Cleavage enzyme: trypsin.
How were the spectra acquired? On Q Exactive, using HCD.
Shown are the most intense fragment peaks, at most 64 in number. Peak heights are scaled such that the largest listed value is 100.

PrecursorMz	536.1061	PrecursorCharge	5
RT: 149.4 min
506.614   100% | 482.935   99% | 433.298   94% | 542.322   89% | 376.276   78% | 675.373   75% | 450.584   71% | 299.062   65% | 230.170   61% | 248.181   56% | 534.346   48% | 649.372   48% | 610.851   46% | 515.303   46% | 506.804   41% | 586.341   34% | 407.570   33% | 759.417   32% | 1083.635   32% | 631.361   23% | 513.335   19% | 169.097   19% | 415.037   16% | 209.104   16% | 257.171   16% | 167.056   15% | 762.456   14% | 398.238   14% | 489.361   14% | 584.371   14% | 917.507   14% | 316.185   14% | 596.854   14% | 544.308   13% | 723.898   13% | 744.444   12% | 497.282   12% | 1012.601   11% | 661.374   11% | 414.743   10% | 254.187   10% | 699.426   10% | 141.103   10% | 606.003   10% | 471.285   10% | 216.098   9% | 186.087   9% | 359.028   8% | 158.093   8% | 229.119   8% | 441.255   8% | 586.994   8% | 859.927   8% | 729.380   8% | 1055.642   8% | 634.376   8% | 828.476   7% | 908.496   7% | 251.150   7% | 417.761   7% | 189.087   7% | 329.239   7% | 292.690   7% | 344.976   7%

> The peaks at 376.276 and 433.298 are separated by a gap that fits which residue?
The distance between the peaks is 57.022, which fits the residue mass of glycine (G), 57.021.

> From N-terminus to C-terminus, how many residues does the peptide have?
21 residues long.

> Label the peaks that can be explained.
141.10 PA-CO internal; 158.09 QG-CO internal; 169.10 PA internal; 186.09 QG internal; 209.10 AH internal; 229.12 LD internal; 230.17 cleaved tag; 316.19 y4-H2O^2+; 376.28 y1; 398.24 IQGV internal; 407.57 b9^3+; 414.74 b5^2+; 433.30 y2; 450.58 b10^3+; 471.29 b6^2+; 482.94 b11^3+; 506.61 b12^3+; 506.80 b7^2+; 534.35 y3; 542.32 b8^2+; 544.31 b13^3+; 586.99 b14^3+; 606.00 b15^3+; 610.85 b9^2+; 631.36 y4-H2O; 649.37 y4; 675.37 b10^2+; 723.90 b11^2+; 744.44 y5-H2O; 759.42 b12^2+; 762.46 y5; 828.48 b5; 908.50 b15^2+; 1012.60 b7; 1055.64 a8; 1083.64 b8

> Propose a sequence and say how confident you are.
- (+229.16)-RLEAELAAHEPAIQGVLDTGK(+229.16) [99%]

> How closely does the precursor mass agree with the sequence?
Theory gives m/z 536.1075; the error is then -2.6 ppm.

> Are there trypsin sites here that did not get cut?
1; cleavage was missed after R1.

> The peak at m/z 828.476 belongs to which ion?
Peak m/z 828.476 -> b5: the first 5 residues (RLEAE), charge 1+.

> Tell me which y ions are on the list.
y1, y2, y3, y4 and y5.